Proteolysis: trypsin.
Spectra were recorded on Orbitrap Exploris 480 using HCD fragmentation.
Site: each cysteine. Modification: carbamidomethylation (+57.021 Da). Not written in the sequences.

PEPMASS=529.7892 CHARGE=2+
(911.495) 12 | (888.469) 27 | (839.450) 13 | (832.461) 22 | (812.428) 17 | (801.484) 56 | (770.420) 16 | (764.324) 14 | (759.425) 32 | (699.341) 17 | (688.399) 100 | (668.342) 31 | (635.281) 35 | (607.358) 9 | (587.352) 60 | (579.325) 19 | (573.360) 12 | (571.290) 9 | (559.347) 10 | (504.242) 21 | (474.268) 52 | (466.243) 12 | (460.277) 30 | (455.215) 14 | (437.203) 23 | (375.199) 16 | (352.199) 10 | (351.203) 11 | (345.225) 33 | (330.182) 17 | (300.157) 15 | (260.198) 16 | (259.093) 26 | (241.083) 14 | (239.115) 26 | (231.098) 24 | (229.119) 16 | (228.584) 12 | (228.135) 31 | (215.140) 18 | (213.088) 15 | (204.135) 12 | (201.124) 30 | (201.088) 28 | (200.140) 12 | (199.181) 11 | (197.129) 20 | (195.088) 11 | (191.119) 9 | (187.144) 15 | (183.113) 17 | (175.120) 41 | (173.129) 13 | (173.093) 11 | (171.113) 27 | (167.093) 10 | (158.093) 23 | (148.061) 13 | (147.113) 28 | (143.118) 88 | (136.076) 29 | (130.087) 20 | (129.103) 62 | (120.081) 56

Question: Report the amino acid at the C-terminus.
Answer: K, lysine.

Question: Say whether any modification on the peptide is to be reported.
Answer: None.

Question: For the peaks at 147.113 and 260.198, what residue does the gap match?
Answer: Difference 113.085, in line with leucine or isoleucine (L/I) (residue mass 113.084).

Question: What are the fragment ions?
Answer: 147.113: y1, 260.198: y2, 460.277: y4, 559.347: y5, 759.425: y7, 888.469: y8, 171.113: b2, 300.157: b3, 129.103: y1-H2O, 130.087: y1-NH3, 143.118: a2

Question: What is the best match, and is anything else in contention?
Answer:
1) GLEAEVAELK (prob. 99%)

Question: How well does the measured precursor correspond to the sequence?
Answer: Referenced to the computed m/z of 529.7900, the error is -1.6 ppm.